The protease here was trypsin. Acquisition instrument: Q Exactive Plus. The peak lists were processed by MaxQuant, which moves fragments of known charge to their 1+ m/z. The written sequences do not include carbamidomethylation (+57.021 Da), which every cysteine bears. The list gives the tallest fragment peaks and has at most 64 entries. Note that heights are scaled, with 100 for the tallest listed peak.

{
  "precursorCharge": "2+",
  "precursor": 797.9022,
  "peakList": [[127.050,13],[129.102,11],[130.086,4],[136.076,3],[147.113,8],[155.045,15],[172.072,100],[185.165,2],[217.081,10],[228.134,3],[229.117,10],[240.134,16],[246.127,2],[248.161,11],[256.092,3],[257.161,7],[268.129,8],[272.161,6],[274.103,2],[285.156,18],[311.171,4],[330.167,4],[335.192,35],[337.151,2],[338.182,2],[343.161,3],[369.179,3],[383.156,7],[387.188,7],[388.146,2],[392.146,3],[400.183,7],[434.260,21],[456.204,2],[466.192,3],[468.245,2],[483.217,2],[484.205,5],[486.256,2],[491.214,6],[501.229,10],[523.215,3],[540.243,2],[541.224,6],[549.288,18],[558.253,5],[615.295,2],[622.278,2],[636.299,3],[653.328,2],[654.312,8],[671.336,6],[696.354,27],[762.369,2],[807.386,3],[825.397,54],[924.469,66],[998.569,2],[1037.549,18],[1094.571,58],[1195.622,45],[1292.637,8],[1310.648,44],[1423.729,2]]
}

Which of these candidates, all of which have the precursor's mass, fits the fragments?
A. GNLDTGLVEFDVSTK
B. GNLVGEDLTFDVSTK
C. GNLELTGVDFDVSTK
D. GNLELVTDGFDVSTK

A, i.e. GNLDTGLVEFDVSTK. Matched b and y fragment ions: 19 for A, 10 for B, 10 for C and 10 for D.

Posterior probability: 99%
Identified fragments: 147.113 = y1, 248.161 = y2, 335.192 = y3, 434.260 = y4, 549.288 = y5, 696.354 = y6, 825.397 = y7, 924.469 = y8, 1037.549 = y9, 1094.571 = y10, 1195.622 = y11, 1310.648 = y12, 1423.729 = y13, 172.072 = b2, 285.156 = b3, 400.183 = b4, 501.229 = b5, 558.253 = b6, 671.336 = b7, 129.102 = y1-H2O, 130.086 = y1-NH3, 807.386 = y7-H2O, 1292.637 = y12-H2O, 155.045 = b2-NH3, 268.129 = b3-NH3, 383.156 = b4-NH3, 483.217 = b5-H2O, 484.205 = b5-NH3, 540.243 = b6-H2O, 541.224 = b6-NH3, 653.328 = b7-H2O, 654.312 = b7-NH3, 257.161 = a3, 217.081 = int DT, 228.134 = int NL, 229.117 = int LD, 256.092 = int DTG-H2O, 272.161 = int TGL, 274.103 = int DTG, 330.167 = int LDT, 343.161 = int NLD, 387.188 = int LDTG, 392.146 = int EFD, 491.214 = int VEFD